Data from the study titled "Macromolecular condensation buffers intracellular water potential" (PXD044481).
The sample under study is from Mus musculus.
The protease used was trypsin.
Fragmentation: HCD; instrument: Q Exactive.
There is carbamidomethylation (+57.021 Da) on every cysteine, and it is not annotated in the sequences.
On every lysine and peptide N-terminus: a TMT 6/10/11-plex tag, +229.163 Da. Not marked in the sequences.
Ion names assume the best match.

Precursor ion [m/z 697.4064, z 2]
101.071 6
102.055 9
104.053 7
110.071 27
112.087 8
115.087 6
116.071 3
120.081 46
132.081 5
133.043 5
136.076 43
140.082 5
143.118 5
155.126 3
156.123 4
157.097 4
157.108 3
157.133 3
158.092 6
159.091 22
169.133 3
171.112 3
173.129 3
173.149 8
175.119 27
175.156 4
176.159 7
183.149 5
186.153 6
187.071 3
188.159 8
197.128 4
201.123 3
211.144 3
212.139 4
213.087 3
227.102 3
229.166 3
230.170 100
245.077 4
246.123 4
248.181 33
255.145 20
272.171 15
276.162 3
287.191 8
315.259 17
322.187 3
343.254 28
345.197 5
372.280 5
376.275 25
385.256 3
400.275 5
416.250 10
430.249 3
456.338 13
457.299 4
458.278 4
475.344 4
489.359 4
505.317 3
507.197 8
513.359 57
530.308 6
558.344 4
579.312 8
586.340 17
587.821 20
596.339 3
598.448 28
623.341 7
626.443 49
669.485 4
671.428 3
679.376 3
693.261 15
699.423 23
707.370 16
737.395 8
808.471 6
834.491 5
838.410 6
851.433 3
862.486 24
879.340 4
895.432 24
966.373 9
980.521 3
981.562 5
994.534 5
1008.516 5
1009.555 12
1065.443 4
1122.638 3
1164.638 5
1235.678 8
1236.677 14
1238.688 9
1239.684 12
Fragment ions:
230.170,tag ion
120.081,imm F
136.076,imm Y
175.119,y1
862.486,b6
699.423,b5
255.145,y2-NH3
586.340,b4
272.171,y2
1009.555,b7
102.055,imm E
287.191,b1
112.087,imm R-NH3
158.092,y1-NH3
808.471,y6
400.275,b2
834.491,a6
372.280,a2
994.534,y8
981.562,a7
558.344,a4
457.299,b3
1122.638,b8
671.428,a5
157.108,y1-H2O
385.256,y3
Top candidate: GLGELYFLPR (secure)
PTMs: only the fixed ones | Calculated mass: 1392.7968 Da | Error: +1.0 ppm | Share of listed intensity explained: 38% | Bonds covered: 9 of 9 | From protein: Methionine--tRNA ligase, mitochondrial (Mars2, Q499X9) | Order taken from the database: none